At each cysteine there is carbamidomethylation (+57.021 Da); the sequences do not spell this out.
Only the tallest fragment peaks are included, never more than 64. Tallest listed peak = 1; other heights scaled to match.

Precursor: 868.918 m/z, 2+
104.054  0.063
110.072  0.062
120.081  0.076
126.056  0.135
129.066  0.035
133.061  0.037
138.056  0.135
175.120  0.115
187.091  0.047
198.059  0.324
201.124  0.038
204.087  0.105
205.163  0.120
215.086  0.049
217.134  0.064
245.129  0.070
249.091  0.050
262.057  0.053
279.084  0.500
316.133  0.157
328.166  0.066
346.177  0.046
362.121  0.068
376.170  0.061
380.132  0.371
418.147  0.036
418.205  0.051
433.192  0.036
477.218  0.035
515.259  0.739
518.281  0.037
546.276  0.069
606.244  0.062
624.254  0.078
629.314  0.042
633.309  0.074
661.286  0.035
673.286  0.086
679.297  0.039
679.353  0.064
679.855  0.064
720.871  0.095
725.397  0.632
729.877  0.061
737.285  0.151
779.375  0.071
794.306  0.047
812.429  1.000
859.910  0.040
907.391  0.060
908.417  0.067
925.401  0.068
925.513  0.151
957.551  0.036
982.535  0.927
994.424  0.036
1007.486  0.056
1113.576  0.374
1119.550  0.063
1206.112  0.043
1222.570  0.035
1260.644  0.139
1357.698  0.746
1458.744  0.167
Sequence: M(ox)MTPFMGISPLPGGER 55%; alternatively MM(ox)TPFMGISPLPGGER 45%
The fragments leave the site open.
Observed mass: 1735.821 Da
Ions assigned (top candidate): 104.05 [immonium M] | 120.08 [immonium F] | 175.12 [y1] | 201.12 [int(IS)] | 215.09 [b2-CH4SO] | 217.13 [int(PF-CO)] | 245.13 [int(PF)] | 279.08 [b2] | 316.13 [b3-CH4SO] | 328.17 [int(TPF-H2O)] | 346.18 [int(TPF)] | 362.12 [b3-H2O] | 376.17 [int(PFM)] | 380.13 [b3] | 418.21 [y4] | 433.19 [int(PFMG)] | 477.22 [int(MTPF)] | 515.26 [y5] | 546.28 [int(PFMGI)] | 606.24 [b5-H2O] | 624.25 [b5] | 633.31 [int(PFMGIS)] | 679.35 [y13²⁺] | 679.86 [y13²⁺ iso1] | 720.87 [y14-H2O²⁺] | 725.40 [y7] | 729.88 [y14²⁺] | 737.29 [b6-H2O] | 794.31 [b7-H2O] | 812.43 [y8] | 859.91 [precursor-H2O²⁺] | 907.39 [b8-H2O] | 925.40 [b8] | 925.51 [y9] | 982.54 [y10] | 994.42 [b9-H2O] | 1113.58 [y11] | 1222.57 [b11] | 1260.64 [y12] | 1357.70 [y13] | 1458.74 [y14]

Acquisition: The sample material stems from Homo sapiens. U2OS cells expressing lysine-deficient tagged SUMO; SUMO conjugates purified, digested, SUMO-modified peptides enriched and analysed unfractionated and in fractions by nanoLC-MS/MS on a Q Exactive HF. The sample: strain: U2OS; material: cells; method: Q Exactive HF; fraction: F3. The protease here was trypsin. How were the ions fragmented? By HCD.